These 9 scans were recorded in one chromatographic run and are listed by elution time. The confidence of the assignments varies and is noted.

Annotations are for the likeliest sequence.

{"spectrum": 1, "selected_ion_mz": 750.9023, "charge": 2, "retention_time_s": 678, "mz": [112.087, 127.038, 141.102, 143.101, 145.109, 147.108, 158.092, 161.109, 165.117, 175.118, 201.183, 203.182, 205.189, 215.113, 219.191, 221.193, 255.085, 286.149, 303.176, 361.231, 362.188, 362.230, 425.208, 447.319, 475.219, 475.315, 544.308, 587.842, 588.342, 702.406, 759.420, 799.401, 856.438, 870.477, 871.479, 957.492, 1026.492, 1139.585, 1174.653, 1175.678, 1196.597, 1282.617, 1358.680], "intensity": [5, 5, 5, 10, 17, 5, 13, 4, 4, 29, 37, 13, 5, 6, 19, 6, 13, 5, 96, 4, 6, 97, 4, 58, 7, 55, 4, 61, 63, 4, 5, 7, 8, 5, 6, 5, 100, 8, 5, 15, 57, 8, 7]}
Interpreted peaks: y1 +R at 175.12, y3 +AG at 303.18, y5 +GD at 475.22, y9 at 799.40, y12 +P(ox)GG at 1026.49, y13 +L at 1139.59, b1 +(itraq8)-G at 362.23, b2 +L at 475.32, b5 +P(ox)GG at 702.41, y1-NH3 at 158.09, y2-NH3 at 215.11, y3-NH3 at 286.15, a2 at 447.32, imm(R-NH3) at 112.09
Best candidate: (itraq8)-GLP(ox)GGPGAVGDAGR, more likely than not

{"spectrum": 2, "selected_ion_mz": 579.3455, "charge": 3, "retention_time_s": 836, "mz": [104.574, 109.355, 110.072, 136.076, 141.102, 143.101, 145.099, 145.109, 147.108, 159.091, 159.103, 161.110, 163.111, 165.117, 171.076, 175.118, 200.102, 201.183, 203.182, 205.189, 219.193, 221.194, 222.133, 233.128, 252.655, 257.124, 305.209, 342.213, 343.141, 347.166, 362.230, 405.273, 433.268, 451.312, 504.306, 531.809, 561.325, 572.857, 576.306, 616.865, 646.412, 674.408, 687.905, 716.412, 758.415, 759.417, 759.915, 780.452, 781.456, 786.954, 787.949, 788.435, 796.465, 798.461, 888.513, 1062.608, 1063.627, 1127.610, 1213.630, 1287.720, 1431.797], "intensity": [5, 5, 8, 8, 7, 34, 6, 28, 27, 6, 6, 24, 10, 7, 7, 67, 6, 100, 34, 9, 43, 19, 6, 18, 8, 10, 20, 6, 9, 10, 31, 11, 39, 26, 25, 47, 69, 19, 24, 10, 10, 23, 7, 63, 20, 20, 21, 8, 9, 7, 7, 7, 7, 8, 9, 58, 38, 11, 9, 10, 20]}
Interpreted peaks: y1 +R at 175.12, y3 +GD at 347.17, y7 at 1062.61, y7 2+ at 531.81, y9 2+ +GL at 616.87, y11 2+ +AA at 687.91, b1 +(itraq8)-G at 362.23, b2 +A at 433.27, b3 +A at 504.31, b4 +G at 561.33, b5 +L at 674.41, b11 2+ at 781.46, a2 at 405.27, a5 at 646.41, internal AAG at 200.10, whole tag at 305.21
Best candidate: (itraq8)-GAAGLP(ox)GLK(itraq8)GDR, more likely than not

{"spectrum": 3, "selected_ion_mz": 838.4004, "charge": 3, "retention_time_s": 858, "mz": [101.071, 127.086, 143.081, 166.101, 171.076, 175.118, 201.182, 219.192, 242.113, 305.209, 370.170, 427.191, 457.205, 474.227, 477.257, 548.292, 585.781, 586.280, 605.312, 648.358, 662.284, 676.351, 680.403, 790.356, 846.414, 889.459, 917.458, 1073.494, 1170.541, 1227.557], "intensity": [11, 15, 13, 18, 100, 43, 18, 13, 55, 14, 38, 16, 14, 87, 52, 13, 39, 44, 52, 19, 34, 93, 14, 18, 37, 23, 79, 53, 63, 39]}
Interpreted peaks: y1 +R at 175.12, y4 +P(ox)GE at 474.23, y6 +GM at 662.28, y7 +Q at 790.36, y10 +P(ox)GL at 1073.49, y11 +P at 1170.54, y11 2+ at 585.78, y12 +G at 1227.56, b2 +(itraq8)-GD at 477.26, b3 +A at 548.29, b4 +G at 605.31, b5 +A at 676.35, b7 +P(ox)G at 846.41, b8 +A at 917.46, y4-NH3 at 457.21, a5 at 648.36, a8 at 889.46, internal P(ox)G-CO at 143.08, internal P(ox)G at 171.08, internal GAP(ox) at 242.11, internal P(ox)GAQ at 370.17, internal P(ox)GAQG at 427.19, imm(Q) at 101.07, whole tag at 305.21, y11 2+ isotope at 586.28
Best candidate: (itraq8)-GDAGAP(ox)GAP(ox)GAQGPP(ox)GLQGMP(ox)GER, more likely than not

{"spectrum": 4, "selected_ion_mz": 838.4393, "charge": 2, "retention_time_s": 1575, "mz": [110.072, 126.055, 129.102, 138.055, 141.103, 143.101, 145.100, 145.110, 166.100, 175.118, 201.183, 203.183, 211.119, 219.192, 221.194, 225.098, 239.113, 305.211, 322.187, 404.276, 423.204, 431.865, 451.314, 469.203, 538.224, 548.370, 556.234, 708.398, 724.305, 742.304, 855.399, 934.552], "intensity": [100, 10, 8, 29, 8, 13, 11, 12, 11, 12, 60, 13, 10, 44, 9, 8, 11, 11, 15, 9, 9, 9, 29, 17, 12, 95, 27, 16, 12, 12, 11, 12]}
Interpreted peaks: y1 +K(itraq8) at 451.31, y2 +P at 548.37, y3 +C(cam) at 708.40, y5 +LL at 934.55, b4 at 469.20, b5 +S at 556.23, b6 +W at 742.30, b7 +L at 855.40, b5-H2O at 538.22, b6-H2O at 724.31, internal TH-CO at 211.12, internal HS at 225.10, internal TH at 239.11, imm(H) at 110.07, whole tag at 305.21
Best candidate: TETHSWLLC(cam)PK(itraq8), almost certain
Bond coverage: 7 of 10
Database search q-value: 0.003

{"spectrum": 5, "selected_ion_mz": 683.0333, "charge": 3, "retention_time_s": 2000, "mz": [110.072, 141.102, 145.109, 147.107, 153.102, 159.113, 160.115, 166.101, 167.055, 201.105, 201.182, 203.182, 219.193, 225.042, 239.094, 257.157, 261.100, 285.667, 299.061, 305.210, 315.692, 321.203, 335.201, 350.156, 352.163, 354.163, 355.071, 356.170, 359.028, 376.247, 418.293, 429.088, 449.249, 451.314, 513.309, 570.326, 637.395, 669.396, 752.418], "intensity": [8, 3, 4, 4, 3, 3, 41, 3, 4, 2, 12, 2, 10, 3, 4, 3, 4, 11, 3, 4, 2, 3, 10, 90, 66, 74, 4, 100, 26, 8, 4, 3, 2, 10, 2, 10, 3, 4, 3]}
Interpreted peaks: y1 +K(itraq8) at 451.31, y2 +W at 637.40, y3 +D at 752.42, b1 +(itraq8)-A at 376.25, b2 +H at 513.31, b2 2+ at 257.16, b3 +G at 570.33, b3 2+ at 285.67, b4 +V at 669.40, b4 2+ at 335.20, b6 2+ +PM at 449.25, imm(H) at 110.07, whole tag at 305.21
Best candidate: (itraq8)-AHGVPMPDSVDWK(itraq8), highly likely
Bond coverage: 8 of 12
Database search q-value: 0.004
Specificity: one end was not made by the enzyme

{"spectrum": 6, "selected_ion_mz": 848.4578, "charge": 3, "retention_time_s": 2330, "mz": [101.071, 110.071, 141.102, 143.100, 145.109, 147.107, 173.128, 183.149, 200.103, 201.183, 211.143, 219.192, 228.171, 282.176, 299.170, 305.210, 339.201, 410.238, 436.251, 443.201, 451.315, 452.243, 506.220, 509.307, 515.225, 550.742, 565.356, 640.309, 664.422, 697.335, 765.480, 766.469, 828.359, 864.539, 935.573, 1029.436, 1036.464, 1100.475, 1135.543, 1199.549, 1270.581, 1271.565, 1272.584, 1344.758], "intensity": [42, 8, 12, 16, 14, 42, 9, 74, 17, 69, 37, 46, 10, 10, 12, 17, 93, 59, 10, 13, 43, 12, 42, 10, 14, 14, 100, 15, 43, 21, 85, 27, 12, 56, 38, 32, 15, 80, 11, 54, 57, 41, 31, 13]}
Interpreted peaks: y1 +K(itraq8) at 451.32, y2 +N at 565.36, y3 +V at 664.42, y4 +T at 765.48, y5 +V at 864.54, y6 +A at 935.57, b1 +(itraq8)-M(ox) at 452.24, b3 +GM at 640.31, b4 +G at 697.34, b5 +M at 828.36, b8 +GSG at 1029.44, b9 +A at 1100.48, b10 +V at 1199.55, b11 +A at 1270.58, b10-CH4SO at 1135.54, internal PI-CO at 183.15, internal QA at 200.10, internal PI at 211.14, internal API at 282.18, internal QAV at 299.17, internal PIQ at 339.20, internal APIQ at 410.24, internal PIQAV at 509.31, imm(Q) at 101.07, whole tag at 305.21
Best candidate: (itraq8)-M(ox)GMGMGSGAVAPIQAVTVNK(itraq8), about even; (itraq8)-MGM(ox)GMGSGAVAPIQAVTVNK(itraq8), about even
These differ only in where the modification sits.

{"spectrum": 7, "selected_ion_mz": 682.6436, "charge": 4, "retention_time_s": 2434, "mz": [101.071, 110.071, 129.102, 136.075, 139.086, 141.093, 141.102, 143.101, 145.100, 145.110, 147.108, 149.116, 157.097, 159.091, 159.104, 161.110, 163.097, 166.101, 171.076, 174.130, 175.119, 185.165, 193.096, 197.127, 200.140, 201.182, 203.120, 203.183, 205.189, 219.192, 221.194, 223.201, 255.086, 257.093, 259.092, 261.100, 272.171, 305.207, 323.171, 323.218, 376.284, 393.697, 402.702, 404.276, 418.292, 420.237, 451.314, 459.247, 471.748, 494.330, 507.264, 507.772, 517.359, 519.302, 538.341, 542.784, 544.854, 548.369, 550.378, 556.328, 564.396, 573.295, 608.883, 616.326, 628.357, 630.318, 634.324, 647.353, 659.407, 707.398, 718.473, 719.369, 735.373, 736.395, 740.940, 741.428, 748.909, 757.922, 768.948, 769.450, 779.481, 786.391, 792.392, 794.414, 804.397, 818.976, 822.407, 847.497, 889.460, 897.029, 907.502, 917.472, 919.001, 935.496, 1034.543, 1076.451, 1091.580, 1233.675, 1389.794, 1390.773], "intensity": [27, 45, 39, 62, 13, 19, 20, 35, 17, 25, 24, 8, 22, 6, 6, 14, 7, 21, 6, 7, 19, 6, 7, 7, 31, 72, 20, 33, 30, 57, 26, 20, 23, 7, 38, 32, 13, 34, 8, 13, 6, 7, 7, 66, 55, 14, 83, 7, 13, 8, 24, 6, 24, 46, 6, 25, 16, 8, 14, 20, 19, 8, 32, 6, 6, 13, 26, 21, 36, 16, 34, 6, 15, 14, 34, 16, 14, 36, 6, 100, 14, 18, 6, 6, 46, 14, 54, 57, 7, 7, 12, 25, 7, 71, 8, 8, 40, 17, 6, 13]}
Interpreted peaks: y1 +K(itraq8) at 451.31, y2 +I at 564.40, y4 +PG at 718.47, y6 2+ +LR at 494.33, y7 2+ +T at 544.85, y8 2+ +Q at 608.88, y9 2+ +T at 659.41, y10 2+ +Y at 740.94, y11 2+ +G at 769.45, y12 2+ +V at 818.98, y13 2+ +G at 847.50, y14 2+ +V at 897.03, b1 +(itraq8)-V at 404.28, b2 +N(deam) at 519.30, b3-NH3 at 616.33, b5-NH3 at 804.40, b6-NH3 at 917.47, a1 at 376.28, imm(Q) at 101.07, imm(Y) at 136.08
Best candidate: (itraq8)-VN(deam)NTSLVGVGYTQTLRPGIK(itraq8) via the M+1 peak, highly likely
Bond coverage: 14 of 19

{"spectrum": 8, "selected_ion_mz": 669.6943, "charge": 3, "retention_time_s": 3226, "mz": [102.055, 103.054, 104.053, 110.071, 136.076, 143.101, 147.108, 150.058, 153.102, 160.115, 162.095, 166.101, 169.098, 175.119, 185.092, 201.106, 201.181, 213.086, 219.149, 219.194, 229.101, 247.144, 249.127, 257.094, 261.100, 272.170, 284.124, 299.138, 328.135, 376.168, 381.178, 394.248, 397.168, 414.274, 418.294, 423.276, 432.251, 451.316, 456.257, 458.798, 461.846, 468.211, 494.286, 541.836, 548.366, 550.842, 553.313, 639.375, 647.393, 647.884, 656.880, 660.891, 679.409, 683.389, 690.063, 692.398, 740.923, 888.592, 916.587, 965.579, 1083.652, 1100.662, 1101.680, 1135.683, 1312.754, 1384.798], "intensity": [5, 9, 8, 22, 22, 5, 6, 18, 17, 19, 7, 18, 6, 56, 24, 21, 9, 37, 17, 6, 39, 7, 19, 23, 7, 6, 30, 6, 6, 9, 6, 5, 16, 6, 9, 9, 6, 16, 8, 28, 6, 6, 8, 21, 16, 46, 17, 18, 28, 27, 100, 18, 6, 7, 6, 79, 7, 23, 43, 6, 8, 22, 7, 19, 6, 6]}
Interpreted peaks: y1 +M at 150.06, y2 +V at 249.13, b5 2+ at 423.28, b6 +A at 916.59, b6 2+ at 458.80, b8 +PS at 1100.66, b8 2+ at 550.84, b10 +PD at 1312.75, b10 2+ at 656.88, b11 2+ +A at 692.40, b12 2+ +P at 740.92, b5-H2O 2+ at 414.27, b8-NH3 at 1083.65, b8-H2O 2+ at 541.84, b11-H2O 2+ at 683.39, a6 at 888.59, internal PDA at 284.12, internal PMF at 376.17, internal PDAP at 381.18, internal PSPDA at 468.21, imm(M) at 104.05
Best candidate: (itraq8)-RVVVSAPSPDAPMFVM, almost certain
Bond coverage: 8 of 15
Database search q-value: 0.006
Specificity: one end was not made by the enzyme

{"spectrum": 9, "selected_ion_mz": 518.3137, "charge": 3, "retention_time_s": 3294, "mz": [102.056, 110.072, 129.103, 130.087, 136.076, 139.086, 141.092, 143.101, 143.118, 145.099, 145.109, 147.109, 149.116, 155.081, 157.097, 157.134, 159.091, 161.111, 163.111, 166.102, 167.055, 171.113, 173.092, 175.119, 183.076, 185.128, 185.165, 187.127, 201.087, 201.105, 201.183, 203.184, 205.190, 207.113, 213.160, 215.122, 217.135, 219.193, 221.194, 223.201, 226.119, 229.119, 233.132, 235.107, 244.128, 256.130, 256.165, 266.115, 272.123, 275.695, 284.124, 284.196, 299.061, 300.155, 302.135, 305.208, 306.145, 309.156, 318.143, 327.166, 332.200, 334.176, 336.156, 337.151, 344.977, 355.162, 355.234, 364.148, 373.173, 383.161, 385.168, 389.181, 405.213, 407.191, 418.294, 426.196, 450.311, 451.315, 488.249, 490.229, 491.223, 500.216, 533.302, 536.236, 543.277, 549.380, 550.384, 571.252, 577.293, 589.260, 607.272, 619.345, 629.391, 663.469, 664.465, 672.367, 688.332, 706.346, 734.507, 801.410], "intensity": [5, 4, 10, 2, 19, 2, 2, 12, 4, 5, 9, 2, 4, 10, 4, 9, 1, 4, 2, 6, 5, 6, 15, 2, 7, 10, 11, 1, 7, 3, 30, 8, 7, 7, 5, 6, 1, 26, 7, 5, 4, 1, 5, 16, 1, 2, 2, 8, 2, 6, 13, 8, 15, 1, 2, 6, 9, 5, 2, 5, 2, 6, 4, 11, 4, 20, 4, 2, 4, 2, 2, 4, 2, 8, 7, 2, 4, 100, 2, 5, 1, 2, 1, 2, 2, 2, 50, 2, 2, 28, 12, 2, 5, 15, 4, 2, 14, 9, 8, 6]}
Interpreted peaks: y1 +K(itraq8) at 451.32, y2 +V at 550.38, y2 2+ at 275.70, y3 +L at 663.47, y4 +A at 734.51, b2 +EA at 201.09, b3 +T at 302.14, b4 +A at 373.17, b5 +Y at 536.24, b6 +A at 607.27, b7 +V at 706.35, b2-H2O at 183.08, b3-H2O at 284.12, b4-H2O at 355.16, b6-H2O at 589.26, b7-H2O at 688.33, b8-H2O at 801.41, a1 at 102.06, a2 at 173.09, internal AV-CO at 143.12, internal LA-CO at 157.13, internal AV at 171.11, internal LA at 185.13, internal VL-CO at 185.17, internal AY-CO at 207.11, internal VL at 213.16, internal ATA-H2O at 226.12, internal AY at 235.11, internal ATA at 244.13, internal AVL at 284.20, internal AYA at 306.15, internal TAY-H2O at 318.14, internal YAV at 334.18, internal TAY at 336.16, internal AVLA at 355.23, internal AYAV at 405.21, internal ATAY at 407.19, imm(Y) at 136.08
Best candidate: EATAYAVLALVK(itraq8), almost certain
Bond coverage: 10 of 11
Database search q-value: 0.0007

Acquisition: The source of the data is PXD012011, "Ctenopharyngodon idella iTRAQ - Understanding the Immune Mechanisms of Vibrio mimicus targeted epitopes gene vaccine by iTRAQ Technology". Taxonomy: Ctenopharyngodon idella. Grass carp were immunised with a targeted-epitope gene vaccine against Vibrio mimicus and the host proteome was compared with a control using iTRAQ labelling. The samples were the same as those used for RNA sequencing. The enzyme used for digestion was trypsin. Acquired on Q Exactive.